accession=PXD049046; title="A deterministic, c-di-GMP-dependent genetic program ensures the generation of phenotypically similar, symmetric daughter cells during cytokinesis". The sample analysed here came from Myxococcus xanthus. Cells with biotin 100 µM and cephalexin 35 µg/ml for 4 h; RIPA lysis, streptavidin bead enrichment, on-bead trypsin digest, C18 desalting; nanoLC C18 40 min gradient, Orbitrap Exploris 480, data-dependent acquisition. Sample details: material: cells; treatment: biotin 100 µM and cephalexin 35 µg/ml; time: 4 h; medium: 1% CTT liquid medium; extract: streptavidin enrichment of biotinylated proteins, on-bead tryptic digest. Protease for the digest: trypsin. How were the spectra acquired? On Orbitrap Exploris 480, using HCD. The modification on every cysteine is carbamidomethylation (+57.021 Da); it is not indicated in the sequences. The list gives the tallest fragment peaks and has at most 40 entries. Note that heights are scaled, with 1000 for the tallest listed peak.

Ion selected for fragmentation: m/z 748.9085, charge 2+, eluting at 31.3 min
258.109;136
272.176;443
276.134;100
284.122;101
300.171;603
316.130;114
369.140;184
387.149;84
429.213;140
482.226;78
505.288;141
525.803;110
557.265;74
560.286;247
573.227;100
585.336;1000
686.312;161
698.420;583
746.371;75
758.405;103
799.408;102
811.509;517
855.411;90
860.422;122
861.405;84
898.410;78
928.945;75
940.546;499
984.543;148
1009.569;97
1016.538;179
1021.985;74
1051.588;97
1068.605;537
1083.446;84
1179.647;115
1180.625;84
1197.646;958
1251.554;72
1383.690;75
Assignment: IWEQEILPALER, firm
Modifications: none
Elemental formula: C69H109N17O20
Backbone bonds with an ion: 6 of 11
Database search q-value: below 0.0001
Precursor neutral mass: 1495.802 Da
Annotation: 258.11 is int(EQ) | 272.18 is a2 | 300.17 is b2 | 316.13 is int(WE) | 369.14 is int(EQE-H2O) | 387.15 is int(EQE) | 429.21 is b3 | 525.80 is y9-H2O 2+ | 573.23 is int(WEQE) | 585.34 is y5 | 686.31 is b5 | 698.42 is y6 | 811.51 is y7 | 940.55 is y8 | 1051.59 is y9-NH3 | 1068.61 is y9 | 1179.65 is y10-H2O | 1180.63 is y10-NH3 | 1197.65 is y10